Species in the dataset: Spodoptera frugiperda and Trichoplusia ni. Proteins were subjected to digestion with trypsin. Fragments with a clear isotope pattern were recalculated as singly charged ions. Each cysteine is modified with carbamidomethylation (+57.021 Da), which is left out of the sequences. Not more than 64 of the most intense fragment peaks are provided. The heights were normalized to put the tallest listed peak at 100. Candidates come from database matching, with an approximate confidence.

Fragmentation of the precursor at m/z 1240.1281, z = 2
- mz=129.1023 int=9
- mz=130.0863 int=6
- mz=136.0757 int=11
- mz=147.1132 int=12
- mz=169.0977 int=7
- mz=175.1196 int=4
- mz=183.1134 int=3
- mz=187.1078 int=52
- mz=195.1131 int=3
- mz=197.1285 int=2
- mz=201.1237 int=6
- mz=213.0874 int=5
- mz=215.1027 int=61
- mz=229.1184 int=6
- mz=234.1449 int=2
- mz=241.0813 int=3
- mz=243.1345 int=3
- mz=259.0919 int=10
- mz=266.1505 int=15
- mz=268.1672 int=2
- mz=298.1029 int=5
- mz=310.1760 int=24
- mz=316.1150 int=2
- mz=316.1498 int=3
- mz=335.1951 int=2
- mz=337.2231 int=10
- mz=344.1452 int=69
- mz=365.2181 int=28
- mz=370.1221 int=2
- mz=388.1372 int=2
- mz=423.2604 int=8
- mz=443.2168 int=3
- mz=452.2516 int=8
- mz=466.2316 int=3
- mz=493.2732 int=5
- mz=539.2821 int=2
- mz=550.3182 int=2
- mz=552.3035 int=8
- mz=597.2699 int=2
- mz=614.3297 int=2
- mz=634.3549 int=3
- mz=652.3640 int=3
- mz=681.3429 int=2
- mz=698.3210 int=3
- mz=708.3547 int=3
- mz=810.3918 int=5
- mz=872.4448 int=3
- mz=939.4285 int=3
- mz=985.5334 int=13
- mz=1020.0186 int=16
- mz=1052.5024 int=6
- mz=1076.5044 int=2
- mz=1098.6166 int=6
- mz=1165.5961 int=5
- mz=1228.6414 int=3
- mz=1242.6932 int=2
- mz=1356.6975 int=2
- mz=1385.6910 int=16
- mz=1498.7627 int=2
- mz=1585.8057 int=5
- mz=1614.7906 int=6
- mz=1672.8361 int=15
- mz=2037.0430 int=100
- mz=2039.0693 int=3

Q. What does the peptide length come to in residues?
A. Peptide length = 22 residues.

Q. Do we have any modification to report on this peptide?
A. No reportable modification.

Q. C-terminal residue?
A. Lysine (K)

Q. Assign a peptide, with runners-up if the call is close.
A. DVEVPPAVSSLGYLLEEEELYK
How sure: 99%
Other candidates: nothing close

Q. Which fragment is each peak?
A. y_1 (147.11), y_2 (310.18), y_3 (423.26), y_4 (552.30), y_5 (681.34), y_6 (810.39), y_7 (939.43), y_8 (1052.50), y_9 (1165.60), y_11 (1385.69), y_12 (1498.76), y_13 (1585.81), y_14 (1672.84), y_18 (2037.04), b_2 (215.10), b_3 (344.15), b_4 (443.22), b_7 (708.35), y_1-H2O (129.10), y_1-NH3 (130.09), a_2 (187.11), a_3 (316.15), PA internal (169.10), SL-H2O internal (183.11), PP internal (195.11), VP internal (197.13), SL internal (201.12), VE internal (229.12), EE-H2O internal (241.08), LE internal (243.13), EE internal (259.09), PPA internal (266.15), PAV internal (268.17), VPPA internal (365.22), EEE-H2O internal (370.12), EEE internal (388.14), PPAVS internal (452.25), PPAVSS internal (539.28), immonium Y (136.08)

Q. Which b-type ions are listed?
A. b2, b3, b4 and b7.